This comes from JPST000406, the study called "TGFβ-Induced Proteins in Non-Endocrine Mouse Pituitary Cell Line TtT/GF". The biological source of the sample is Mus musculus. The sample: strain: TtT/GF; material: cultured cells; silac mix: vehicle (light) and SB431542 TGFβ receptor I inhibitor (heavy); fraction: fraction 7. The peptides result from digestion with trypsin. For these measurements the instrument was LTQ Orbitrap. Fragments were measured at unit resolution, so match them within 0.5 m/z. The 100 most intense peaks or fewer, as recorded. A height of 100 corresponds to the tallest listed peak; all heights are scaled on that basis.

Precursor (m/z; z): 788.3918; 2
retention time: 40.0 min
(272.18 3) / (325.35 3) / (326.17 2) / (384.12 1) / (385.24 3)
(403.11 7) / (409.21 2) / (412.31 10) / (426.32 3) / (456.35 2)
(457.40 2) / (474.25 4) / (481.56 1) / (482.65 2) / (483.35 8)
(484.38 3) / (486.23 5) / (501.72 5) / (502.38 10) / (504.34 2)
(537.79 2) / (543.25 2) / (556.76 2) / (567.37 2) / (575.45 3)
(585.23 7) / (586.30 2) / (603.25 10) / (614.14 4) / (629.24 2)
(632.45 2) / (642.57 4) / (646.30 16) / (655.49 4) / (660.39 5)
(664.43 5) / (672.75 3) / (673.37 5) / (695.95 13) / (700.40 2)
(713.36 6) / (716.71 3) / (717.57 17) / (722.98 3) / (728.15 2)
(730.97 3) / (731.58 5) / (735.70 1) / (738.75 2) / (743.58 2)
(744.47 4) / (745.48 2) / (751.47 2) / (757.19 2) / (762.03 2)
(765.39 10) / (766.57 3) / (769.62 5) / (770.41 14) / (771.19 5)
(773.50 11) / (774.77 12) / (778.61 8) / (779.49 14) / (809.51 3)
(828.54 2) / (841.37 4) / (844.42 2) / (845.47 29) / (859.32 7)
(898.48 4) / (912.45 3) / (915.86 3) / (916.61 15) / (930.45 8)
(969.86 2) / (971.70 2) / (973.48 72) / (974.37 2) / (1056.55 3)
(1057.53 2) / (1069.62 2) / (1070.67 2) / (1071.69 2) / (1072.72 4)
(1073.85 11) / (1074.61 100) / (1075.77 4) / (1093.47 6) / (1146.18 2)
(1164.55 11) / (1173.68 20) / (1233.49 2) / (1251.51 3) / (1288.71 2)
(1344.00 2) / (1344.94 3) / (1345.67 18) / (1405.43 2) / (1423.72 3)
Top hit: MVGDVTGAQAYASTAK(+6) (confident, 99%)
Modifications: a heavy SILAC label on K16; Molecular formula: C60[13C]6H108N18O24S; Precursor error: -1.0 ppm; From protein: Interferon-induced transmembrane protein 3 (Ifitm3, Q9CQW9); Observed mass: 1574.769 Da; Stretches of unproven order: T14-A15
Assigned peaks: [(325.35, "y3"), (385.24, "b4-H2O"), (403.11, "b4"), (412.31, "y4"), (474.25, "a5"), (483.35, "y5"), (502.38, "b5"), (585.23, "b6-H2O"), (586.30, "b6-H2O iso1"), (603.25, "b6"), (646.30, "y6"), (660.39, "b7"), (673.37, "y14^2"), (700.40, "y7-NH3"), (713.36, "b8-H2O"), (717.57, "y7"), (722.98, "y15^2"), (779.49, "parent-H2O^2"), (841.37, "b9-H2O"), (845.47, "y8"), (898.48, "y9-H2O"), (912.45, "b10-H2O"), (916.61, "y9"), (930.45, "b10"), (973.48, "y10"), (974.37, "y10 iso1"), (1056.55, "y11-H2O"), (1074.61, "y11"), (1075.77, "y11 iso1"), (1093.47, "b11"), (1164.55, "b12"), (1173.68, "y12"), (1233.49, "b13-H2O"), (1251.51, "b13"), (1288.71, "y13"), (1345.67, "y14"), (1423.72, "b15")]